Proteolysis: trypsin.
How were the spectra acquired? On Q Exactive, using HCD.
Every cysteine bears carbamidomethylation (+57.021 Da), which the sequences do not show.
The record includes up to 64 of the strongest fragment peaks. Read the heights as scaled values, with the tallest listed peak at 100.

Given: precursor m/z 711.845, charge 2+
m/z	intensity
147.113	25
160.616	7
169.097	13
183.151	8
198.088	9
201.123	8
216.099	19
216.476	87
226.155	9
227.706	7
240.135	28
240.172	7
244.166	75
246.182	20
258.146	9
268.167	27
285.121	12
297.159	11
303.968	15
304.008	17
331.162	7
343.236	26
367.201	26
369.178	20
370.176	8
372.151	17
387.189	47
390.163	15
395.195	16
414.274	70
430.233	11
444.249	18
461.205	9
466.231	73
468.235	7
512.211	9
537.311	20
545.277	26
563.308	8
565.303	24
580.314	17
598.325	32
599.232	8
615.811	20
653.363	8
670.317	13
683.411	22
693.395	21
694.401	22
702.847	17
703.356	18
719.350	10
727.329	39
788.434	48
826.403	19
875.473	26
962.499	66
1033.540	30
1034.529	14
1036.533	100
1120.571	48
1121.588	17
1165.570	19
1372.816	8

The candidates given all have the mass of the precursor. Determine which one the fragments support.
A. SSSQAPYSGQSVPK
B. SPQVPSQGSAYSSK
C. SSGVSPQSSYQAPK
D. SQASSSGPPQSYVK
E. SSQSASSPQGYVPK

E fits best. b and y ions matched in the spectrum: 7 for A, 1 for B, 3 for C, 6 for D and 10 for E.

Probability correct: 0.99
Labelled peaks:
147.11  y1
226.16  y2-H2O
244.17  y2
285.12  b3-H2O
343.24  y3
370.18  internal SPQG
372.15  b4-H2O
390.16  b4
461.21  b5
545.28  internal PQGYV
615.81  y12-H2O++
702.85  parent-H2O++
788.43  y7
875.47  y8
962.50  y9
1033.54  y10
1120.57  y11